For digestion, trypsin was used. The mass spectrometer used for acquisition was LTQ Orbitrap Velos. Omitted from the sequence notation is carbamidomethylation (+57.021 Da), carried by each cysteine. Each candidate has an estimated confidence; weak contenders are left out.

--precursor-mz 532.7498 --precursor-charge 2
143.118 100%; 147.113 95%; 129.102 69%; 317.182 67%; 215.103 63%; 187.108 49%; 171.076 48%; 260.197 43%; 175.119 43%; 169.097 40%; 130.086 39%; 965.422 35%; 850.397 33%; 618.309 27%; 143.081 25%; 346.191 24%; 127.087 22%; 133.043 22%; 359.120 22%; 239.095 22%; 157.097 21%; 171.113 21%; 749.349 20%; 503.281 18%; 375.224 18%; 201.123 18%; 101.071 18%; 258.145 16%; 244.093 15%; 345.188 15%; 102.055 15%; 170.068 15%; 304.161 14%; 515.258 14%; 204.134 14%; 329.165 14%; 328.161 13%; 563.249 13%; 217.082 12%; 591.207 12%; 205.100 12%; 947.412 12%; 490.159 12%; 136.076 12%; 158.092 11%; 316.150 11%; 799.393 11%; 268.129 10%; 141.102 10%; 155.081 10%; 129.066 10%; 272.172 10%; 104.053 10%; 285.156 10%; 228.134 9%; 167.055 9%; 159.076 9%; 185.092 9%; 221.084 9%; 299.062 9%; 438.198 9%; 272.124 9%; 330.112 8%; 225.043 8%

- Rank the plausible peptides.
  VDTMDQDIK (confidence 99%)

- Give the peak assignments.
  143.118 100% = ?; 147.113 95% = y1; 129.102 69% = y1-H2O; 317.182 67% = ?; 215.103 63% = b2; 187.108 49% = a2; 171.076 48% = ?; 260.197 43% = y2; 175.119 43% = ?; 169.097 40% = ?; 130.086 39% = y1-NH3; 965.422 35% = y8; 850.397 33% = y7; 618.309 27% = y5; 143.081 25% = ?; 346.191 24% = ?; 127.087 22% = ?; 133.043 22% = ?; 359.120 22% = internal DQD; 239.095 22% = ?; 157.097 21% = ?; 171.113 21% = ?; 749.349 20% = y6; 503.281 18% = y4; 375.224 18% = y3; 201.123 18% = ?; 101.071 18% = immonium Q; 258.145 16% = ?; 244.093 15% = ?; 345.188 15% = ?; 102.055 15% = ?; 170.068 15% = ?; 304.161 14% = ?; 515.258 14% = ?; 204.134 14% = ?; 329.165 14% = ?; 328.161 13% = ?; 563.249 13% = ?; 217.082 12% = ?; 591.207 12% = ?; 205.100 12% = ?; 947.412 12% = y8-H2O; 490.159 12% = internal MDQD; 136.076 12% = ?; 158.092 11% = ?; 316.150 11% = b3; 799.393 11% = ?; 268.129 10% = ?; 141.102 10% = ?; 155.081 10% = ?; 129.066 10% = ?; 272.172 10% = ?; 104.053 10% = immonium M; 285.156 10% = ?; 228.134 9% = ?; 167.055 9% = ?; 159.076 9% = ?; 185.092 9% = ?; 221.084 9% = ?; 299.062 9% = ?; 438.198 9% = ?; 272.124 9% = ?; 330.112 8% = ?; 225.043 8% = ?

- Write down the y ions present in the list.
  y1, y2, y3, y4, y5, y6, y7 and y8.